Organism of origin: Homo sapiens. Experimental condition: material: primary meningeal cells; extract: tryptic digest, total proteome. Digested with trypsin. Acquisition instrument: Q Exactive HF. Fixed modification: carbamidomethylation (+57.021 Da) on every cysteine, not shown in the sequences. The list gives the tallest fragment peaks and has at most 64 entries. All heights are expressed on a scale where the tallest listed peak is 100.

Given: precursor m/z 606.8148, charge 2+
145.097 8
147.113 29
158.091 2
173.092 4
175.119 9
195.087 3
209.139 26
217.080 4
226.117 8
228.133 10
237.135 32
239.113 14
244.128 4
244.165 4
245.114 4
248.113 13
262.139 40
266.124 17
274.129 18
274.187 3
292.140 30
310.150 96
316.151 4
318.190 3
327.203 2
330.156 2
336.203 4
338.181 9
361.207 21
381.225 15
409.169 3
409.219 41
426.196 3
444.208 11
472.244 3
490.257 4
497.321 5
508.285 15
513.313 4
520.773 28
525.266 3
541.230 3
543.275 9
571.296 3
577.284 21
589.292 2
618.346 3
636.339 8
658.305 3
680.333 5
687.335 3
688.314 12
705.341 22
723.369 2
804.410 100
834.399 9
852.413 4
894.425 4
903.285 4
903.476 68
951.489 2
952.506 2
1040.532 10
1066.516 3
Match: ATHVVQSEVDK
Posterior probability: 0.99
PTMs: none; Chemical formula: C51H85N15O19; Theoretical neutral mass: 1211.6146 Da; Mass error: +0.4 ppm; Matched intensity: 82%; Backbone bonds with an ion: 9 of 10; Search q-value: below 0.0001; From protein: ELMO domain-containing protein 2 (ELMOD2, Q8IZ81); Taxon: Homo sapiens; Measured neutral mass: 1211.615 Da; Residues whose order the peaks leave open: S7-E8
Identified fragments: a2 at 145.097 | y1 at 147.113 | b2 at 173.092 | int. HV-CO at 209.139 | int. SE at 217.080 | int. VQ at 228.133 | int. HV at 237.135 | int. TH at 239.113 | y2-H2O at 244.128 | y2-NH3 at 245.114 | y2 at 262.139 | b3-H2O at 292.140 | b3 at 310.150 | int. SEV at 316.151 | int. VVQ at 327.203 | int. HVV at 336.203 | int. THV at 338.181 | y3 at 361.207 | a4 at 381.225 | b4 at 409.219 | int. VQSE at 444.208 | y4-H2O at 472.244 | b5 at 508.285 | y9(2+) at 520.773 | y10(2+) at 571.296 | y5 at 577.284 | b6 at 636.339 | y6-H2O at 687.335 | y6-NH3 at 688.314 | y6 at 705.341 | y7 at 804.410 | b8 at 852.413 | y8 at 903.476 | b9 at 951.489 | y9 at 1040.532 | b10 at 1066.516